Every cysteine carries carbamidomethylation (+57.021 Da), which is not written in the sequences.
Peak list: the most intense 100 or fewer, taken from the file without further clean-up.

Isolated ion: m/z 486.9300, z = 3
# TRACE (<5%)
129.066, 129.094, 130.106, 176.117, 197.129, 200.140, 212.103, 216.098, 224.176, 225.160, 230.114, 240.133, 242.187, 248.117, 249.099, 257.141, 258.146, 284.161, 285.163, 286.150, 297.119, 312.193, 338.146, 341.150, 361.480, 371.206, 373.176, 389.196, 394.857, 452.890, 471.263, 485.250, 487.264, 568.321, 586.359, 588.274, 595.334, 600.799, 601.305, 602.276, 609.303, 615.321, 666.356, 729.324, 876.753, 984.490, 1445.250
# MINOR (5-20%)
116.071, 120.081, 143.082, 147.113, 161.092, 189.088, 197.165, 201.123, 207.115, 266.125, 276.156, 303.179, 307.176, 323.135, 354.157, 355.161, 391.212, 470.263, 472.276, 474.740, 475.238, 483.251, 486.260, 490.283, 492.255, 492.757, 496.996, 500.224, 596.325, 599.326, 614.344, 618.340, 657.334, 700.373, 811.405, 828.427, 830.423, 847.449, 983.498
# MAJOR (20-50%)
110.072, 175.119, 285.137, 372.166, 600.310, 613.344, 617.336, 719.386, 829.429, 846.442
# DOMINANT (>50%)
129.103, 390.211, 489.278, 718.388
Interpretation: KLSFHQTQVSQR
Confidence in the match: strong
Modified residues: none
Elemental formula: C63H103N21O19
Theoretical neutral mass: 1457.7739 Da
Cleavages seen: 9 of 11
From protein: FAST kinase domain-containing protein 4 (TBRG4, Q969Z0)
Taxon: Homo sapiens
Neutral mass: 1457.768 Da
Order taken from the database: K1-L2, S3-F4
Identified fragments:
- immonium H, 110.072
- immonium F, 120.081
- y1, 175.119
- int. LS, 201.123
- int. QT-H2O, 212.103
- int. SQ, 216.098
- b2-H2O, 224.176
- b2-NH3, 225.160
- int. QT, 230.114
- b2, 242.187
- int. FH-CO, 257.141
- int. HQ, 266.125
- int. FH, 285.137
- y2-NH3, 286.150
- y2, 303.179
- b5^2, 307.176
- b3-NH3, 312.193
- int. SFH-H2O, 354.157
- int. SFH-H2O iso1, 355.161
- b6^2, 371.206
- int. SFH, 372.166
- y3, 390.211
- y3 iso1, 391.212
- y8-H2O^2, 483.251
- int. LSFH, 485.250
- y4, 489.278
- y4 iso1, 490.283
- y8^2, 492.255
- y8^2 iso1, 492.757
- int. SFHQ, 500.224
- b5-H2O, 595.334
- b5-NH3, 596.325
- y5-H2O, 599.326
- y5-NH3, 600.310
- y10-NH3^2, 600.799
- y10-NH3^2 iso1, 601.305
- y10^2, 609.303
- b5, 613.344
- b5 iso1, 614.344
- y5, 617.336
- y5 iso1, 618.340
- y11-NH3^2, 657.334
- y6-H2O, 700.373
- y6, 718.388
- y6 iso1, 719.386
- y7-H2O, 828.427
- y7-NH3, 829.429
- y7, 846.442
- y7 iso1, 847.449
- y8, 983.498

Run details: The analysed material came from Homo sapiens. The fragmentation method was HCD.